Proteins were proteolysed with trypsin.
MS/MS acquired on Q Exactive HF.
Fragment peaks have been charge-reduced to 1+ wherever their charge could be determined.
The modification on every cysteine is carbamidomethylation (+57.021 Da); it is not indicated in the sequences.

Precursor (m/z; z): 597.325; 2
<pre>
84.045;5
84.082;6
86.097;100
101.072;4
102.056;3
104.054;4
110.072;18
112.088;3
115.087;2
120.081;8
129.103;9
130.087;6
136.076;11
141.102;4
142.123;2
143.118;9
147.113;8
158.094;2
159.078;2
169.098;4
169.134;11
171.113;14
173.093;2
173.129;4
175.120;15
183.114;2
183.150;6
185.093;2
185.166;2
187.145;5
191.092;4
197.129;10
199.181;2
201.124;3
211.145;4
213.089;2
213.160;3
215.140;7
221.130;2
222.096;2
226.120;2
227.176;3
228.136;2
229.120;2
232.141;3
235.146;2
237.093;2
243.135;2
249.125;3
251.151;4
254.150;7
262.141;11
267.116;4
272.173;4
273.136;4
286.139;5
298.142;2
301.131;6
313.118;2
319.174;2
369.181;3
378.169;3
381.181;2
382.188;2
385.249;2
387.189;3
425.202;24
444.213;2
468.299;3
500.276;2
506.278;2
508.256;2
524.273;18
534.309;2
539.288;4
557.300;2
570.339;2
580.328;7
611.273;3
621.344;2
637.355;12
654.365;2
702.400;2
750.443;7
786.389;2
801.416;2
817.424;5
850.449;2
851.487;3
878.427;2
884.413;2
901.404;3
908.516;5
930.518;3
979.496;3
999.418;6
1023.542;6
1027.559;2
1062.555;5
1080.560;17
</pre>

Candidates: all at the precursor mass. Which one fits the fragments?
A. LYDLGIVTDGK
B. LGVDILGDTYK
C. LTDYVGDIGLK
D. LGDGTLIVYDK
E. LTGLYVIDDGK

Answer D: LGDGTLIVYDK. The number of matched b and y ions is 2 for A, 4 for B, 4 for C, 14 for D and 5 for E.

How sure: near certain, 99%
Peak annotations: imm. K-NH3 = 84.082, imm. L/I = 86.097, y_1-H2O = 129.103, y_1-NH3 = 130.087, imm. Y = 136.076, a_2 = 143.118, y_1 = 147.113, GT internal = 159.078, b_2 = 171.113, IV-CO internal = 185.166, TL-CO internal = 187.145, TL-H2O internal = 197.129, LI-CO internal = 199.181, IV internal = 213.160, TL internal = 215.140, LI internal = 227.176, y_2 = 262.141, b_3 = 286.139, VYD internal = 378.169, GTLI internal = 385.249, DGTL internal = 387.189, y_3 = 425.202, b_5 = 444.213, y_4 = 524.273, b_6-H2O = 539.288, b_6 = 557.300, y_5 = 637.355, y_6 = 750.443, y_7 = 851.487, y_8 = 908.516, y_9 = 1023.542, y_10-H2O = 1062.555, y_10 = 1080.560